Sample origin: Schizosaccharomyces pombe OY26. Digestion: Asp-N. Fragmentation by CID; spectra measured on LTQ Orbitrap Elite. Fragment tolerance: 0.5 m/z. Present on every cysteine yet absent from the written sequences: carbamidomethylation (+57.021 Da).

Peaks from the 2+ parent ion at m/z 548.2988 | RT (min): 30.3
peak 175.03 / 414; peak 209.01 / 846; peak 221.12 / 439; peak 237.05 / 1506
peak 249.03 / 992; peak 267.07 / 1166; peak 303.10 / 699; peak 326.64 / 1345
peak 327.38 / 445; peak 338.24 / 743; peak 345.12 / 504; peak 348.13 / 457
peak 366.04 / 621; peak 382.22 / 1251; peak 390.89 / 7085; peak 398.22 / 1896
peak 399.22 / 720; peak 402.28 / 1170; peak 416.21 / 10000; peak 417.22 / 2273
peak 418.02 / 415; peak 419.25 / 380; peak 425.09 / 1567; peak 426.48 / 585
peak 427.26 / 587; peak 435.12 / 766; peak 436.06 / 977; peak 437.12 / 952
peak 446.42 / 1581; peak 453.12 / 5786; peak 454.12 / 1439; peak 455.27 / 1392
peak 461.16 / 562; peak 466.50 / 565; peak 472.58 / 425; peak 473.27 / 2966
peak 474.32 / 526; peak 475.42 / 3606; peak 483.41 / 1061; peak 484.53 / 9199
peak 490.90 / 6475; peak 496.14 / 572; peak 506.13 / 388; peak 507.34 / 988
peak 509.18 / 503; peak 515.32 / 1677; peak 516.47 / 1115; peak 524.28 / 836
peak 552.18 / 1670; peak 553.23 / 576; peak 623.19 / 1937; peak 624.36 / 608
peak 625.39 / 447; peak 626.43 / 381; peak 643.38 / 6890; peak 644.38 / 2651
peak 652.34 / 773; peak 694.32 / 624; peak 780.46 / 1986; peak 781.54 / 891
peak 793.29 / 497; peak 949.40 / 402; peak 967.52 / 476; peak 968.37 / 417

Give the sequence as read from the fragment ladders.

From precursor m/z 548.2988 and charge 2+, the neutral mass comes to 1094.583 Da.

y ladder (C-terminus first), start = water + proton (19.018):
y2 303.10: +284.08 = possibly F + H, or H + M(+15.99), or K/Q + R
y3 402.28: +99.18 = V
y4 473.27: +70.99 = A
y6 643.38: +170.11 = possibly A + V, or G + L/I
y7 780.46: +137.08 = H
How far from the last y ion to MH+? 315.13 = possibly E + W

Reading from the N-terminal end, the b series starts at a proton (1.007):
b ion 453.12: +452.11 = a gap that this step does not resolve
b ion 552.18: +99.06 = V
b ion 623.19: +71.01 = A
b ion 694.32: +71.13 = A
b ion 793.29: +98.97 = V
b ion 949.40: +156.11 = R
MH+ less water exceeds the last b ion by 128.18, corresponding to K/Q

From these steps alone: {315.13}HVAAVR(K/Q).

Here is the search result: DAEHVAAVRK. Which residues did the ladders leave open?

Gap 315.13 -> DAE (315.107)
Total: 1094.583 Da calculated, 1094.583 Da from the precursor.

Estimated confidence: secure
Peak labels:
303.10,y2
390.89,y7++
402.28,y3
425.09,a4
435.12,b4-H2O
436.06,b4-NH3
453.12,b4
454.12,b4 isotope
473.27,y4
474.32,y4 isotope
475.42,b9++
490.90,y9++
552.18,b5
553.23,b5 isotope
623.19,b6
624.36,b6 isotope
643.38,y6
644.38,y6 isotope
694.32,b7
780.46,y7
781.54,y7 isotope
793.29,b8
949.40,b9